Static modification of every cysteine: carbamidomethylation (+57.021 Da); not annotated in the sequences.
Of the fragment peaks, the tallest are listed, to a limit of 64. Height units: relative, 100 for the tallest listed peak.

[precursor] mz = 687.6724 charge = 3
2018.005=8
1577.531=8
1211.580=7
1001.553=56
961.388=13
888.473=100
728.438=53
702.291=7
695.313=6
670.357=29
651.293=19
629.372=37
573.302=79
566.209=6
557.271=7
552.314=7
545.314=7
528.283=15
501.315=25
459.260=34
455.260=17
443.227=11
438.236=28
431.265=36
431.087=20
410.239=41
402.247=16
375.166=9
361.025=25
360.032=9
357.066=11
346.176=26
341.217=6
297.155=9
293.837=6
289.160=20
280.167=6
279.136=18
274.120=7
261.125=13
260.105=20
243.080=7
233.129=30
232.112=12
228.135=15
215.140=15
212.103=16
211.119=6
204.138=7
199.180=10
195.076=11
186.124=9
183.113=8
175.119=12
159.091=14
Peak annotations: 159.091 -> immonium W | 175.119 -> y1 | 232.112 -> a2 | 243.080 -> b2-NH3 | 260.105 -> b2 | 289.160 -> y2 | 341.217 -> int QVL | 402.247 -> y3 | 455.260 -> int QVLN | 501.315 -> y4 | 629.372 -> y5 | 728.438 -> y6 | 888.473 -> y7 | 961.388 -> b8 | 1001.553 -> y8
Candidate: MQWTNDANVLCVQVLNR - confident
Mods: only the fixed ones
Bonds covered: 10 of 16
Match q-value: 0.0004
Taxon: Flavobacterium johnsoniae

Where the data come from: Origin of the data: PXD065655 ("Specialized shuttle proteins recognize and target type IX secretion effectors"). The material is from Flavobacterium johnsoniae. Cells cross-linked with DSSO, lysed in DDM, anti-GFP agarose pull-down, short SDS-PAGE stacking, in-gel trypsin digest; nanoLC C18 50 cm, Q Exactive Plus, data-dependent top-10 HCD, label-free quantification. The digestion used trypsin. The mass spectrometer was Q Exactive Plus. Fragments with a clear isotope pattern were recalculated as singly charged ions.